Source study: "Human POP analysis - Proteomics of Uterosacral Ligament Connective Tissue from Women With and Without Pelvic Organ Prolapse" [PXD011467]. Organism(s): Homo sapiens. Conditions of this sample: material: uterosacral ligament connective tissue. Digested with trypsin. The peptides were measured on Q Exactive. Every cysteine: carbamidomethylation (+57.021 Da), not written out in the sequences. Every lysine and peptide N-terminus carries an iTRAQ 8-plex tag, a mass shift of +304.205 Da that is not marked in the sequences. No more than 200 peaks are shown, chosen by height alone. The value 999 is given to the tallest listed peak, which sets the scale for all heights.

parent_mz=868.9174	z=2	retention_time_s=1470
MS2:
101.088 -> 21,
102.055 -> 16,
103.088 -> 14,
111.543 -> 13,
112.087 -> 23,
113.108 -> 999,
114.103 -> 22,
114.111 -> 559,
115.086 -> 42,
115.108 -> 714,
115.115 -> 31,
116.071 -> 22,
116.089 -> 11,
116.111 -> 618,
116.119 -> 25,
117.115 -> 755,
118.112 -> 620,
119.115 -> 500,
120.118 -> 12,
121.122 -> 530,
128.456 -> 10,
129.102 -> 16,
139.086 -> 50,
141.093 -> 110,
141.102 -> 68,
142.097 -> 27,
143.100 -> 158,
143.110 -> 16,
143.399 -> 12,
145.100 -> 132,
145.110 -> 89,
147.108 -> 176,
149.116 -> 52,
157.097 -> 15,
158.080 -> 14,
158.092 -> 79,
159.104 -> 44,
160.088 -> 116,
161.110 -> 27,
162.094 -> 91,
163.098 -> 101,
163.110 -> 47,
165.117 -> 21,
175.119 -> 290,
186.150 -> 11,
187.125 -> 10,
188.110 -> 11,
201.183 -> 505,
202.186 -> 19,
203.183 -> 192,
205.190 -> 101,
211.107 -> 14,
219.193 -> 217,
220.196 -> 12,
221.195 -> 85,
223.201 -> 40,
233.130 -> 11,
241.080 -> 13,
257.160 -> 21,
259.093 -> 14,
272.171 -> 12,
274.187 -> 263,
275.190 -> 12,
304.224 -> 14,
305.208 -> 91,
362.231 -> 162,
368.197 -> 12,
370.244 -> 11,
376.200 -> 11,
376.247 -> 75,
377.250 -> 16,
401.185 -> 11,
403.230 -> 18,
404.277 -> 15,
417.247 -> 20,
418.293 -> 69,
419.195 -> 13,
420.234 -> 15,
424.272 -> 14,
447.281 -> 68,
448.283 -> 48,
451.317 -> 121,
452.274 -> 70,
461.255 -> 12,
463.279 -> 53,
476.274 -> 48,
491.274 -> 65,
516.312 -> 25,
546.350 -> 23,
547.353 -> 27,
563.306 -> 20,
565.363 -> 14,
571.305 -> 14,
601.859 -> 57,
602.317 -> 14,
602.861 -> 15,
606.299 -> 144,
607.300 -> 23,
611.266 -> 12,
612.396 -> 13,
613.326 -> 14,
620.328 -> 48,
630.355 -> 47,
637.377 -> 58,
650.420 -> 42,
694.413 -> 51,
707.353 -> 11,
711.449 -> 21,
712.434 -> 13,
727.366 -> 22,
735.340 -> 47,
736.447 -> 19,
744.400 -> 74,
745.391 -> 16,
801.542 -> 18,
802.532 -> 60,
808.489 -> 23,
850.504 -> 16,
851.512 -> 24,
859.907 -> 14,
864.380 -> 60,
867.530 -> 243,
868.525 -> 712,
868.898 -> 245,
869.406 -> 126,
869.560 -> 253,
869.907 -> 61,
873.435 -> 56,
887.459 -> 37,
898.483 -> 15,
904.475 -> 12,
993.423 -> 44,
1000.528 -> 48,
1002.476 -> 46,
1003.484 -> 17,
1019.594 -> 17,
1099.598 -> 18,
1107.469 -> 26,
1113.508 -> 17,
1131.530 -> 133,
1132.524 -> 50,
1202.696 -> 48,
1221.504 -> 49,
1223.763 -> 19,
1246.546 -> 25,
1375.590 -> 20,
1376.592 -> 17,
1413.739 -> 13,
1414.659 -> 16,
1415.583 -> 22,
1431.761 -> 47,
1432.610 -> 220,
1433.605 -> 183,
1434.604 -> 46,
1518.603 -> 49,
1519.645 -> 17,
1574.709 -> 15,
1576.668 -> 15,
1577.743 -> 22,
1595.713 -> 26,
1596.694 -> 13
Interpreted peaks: 102.055 immonium E, 112.087 immonium R-NH3, 113.108 reporter, 114.103 reporter, 114.111 reporter, 115.108 reporter, 115.115 reporter, 116.111 reporter, 116.119 reporter, 117.115 reporter, 118.112 reporter, 119.115 reporter, 120.118 reporter, 121.122 reporter, 158.092 y1-NH3, 175.119 y1, 257.160 y2-NH3, 274.187 y2, 275.190 y2 isotope, 305.208 tag ion, 362.231 b1, 403.230 y3, 463.279 a2, 491.274 b2, 516.312 y4, 606.299 b3, 607.300 b3 isotope, 613.326 y5-NH3, 630.355 y5, 727.366 y6-NH3, 735.340 b4, 744.400 y6, 859.907 p-H2O++, 864.380 b5, 873.435 y7, 993.423 b6, 1002.476 y8, 1003.484 y8 isotope, 1107.469 b7, 1113.508 y9-H2O, 1131.530 y9, 1132.524 y9 isotope, 1221.504 b8, 1246.546 y10, 1375.590 y11, 1376.592 y11 isotope
Best candidate: GEDEEENNLEVR
Reliability: 99%
Share of listed intensity explained: 53%
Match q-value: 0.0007
Protein: Dolichyl-diphosphooligosaccharide--protein glycosyltransferase subunit 1 (RPN1, P04843)
Location: 90-101
Precursor neutral mass: 1735.820 Da
Order not shown by the fragments: none